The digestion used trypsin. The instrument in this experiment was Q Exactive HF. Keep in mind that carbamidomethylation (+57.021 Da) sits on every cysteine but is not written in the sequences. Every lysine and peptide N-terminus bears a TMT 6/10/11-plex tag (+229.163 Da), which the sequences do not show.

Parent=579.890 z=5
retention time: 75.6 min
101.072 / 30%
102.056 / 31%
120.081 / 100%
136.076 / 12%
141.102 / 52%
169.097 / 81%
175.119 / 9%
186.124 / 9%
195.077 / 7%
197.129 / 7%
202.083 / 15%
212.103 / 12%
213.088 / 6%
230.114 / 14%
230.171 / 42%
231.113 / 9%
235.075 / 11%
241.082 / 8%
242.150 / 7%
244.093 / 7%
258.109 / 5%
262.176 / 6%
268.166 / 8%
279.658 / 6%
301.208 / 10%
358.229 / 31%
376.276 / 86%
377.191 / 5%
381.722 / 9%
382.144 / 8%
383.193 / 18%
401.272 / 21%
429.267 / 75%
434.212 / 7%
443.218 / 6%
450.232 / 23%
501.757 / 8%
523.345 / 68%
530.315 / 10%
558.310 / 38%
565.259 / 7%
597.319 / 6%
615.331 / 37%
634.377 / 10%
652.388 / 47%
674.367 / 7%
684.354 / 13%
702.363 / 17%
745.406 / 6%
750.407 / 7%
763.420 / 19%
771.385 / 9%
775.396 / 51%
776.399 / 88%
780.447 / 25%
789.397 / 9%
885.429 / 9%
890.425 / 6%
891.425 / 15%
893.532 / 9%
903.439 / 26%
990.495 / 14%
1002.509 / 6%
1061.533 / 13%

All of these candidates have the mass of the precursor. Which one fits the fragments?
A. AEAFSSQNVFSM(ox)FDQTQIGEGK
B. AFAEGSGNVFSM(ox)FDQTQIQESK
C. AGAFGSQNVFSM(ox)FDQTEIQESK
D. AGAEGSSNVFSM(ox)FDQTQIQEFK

D, i.e. AGAEGSSNVFSM(ox)FDQTQIQEFK. Matches (b and y ions) = 2 for A, 2 for B, 4 for C and 15 for D.

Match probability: 0.90
Assigned peaks: 120.08: imm. F; 376.28: y1; 429.27: b3; 523.35: y2; 652.39: y3; 230.17: whole tag; 558.31: b4; 615.33: b5; 102.06: imm. E; 358.23: b2; 101.07: imm. Q; 903.44: b8; 780.45: y4; 401.27: a3; 763.42: y4-NH3; 702.36: b6; 202.08: internal-SN; 230.11: internal-QT; 684.35: b6-H2O; 212.10: internal-QT-H2O; 235.08: internal-SM(ox); 530.32: a4; 634.38: y3-H2O; 301.21: b1; 789.40: b7; 381.72: y4-H2O^2; 771.39: b7-H2O; 885.43: b8-H2O; 893.53: y5; 382.14: internal-FSM(ox); 244.09: internal-DQ; 674.37: a6; 242.15: internal-QI; 1002.51: b9; 262.18: y2^2; 597.32: b5-H2O; 258.11: internal-QE